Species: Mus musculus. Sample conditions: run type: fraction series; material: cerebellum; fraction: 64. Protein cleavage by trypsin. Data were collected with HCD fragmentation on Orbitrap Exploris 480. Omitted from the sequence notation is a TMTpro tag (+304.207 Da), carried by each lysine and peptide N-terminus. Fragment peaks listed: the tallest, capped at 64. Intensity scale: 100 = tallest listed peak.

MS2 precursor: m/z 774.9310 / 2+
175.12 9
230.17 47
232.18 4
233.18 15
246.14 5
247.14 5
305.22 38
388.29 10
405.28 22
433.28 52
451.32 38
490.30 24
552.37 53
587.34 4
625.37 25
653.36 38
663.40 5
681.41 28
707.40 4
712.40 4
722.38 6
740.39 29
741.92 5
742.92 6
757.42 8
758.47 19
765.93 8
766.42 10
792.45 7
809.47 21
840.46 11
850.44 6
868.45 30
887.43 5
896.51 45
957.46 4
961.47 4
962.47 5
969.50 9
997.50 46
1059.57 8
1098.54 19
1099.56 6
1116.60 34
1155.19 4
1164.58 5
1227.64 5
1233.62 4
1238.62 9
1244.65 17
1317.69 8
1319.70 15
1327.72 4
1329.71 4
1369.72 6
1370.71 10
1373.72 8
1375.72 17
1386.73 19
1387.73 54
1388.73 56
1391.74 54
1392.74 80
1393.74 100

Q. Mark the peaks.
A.
y(1)	451.32
y(2)	552.37
y(3)	681.41
y(4)	809.47
y(5)	896.51
y(6)	1059.57
y(7)	1116.60
b(1)	433.28
b(2)	490.30
b(3)	653.36
b(4)	740.39
b(5)	868.45
b(6)	997.50
b(7)	1098.54
y(3)-H2O	663.40
y(4)-NH3	792.45
y(7)-NH3	1099.56
b(4)-H2O	722.38
b(5)-H2O	850.44
a(1)	405.28
a(3)	625.37
a(4)	712.40
a(5)	840.46
a(6)	969.50
prec-H2O²⁺	765.93
prec-NH3²⁺	766.42
tag ion	305.22

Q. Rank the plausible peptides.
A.
- QGYSQETK 90%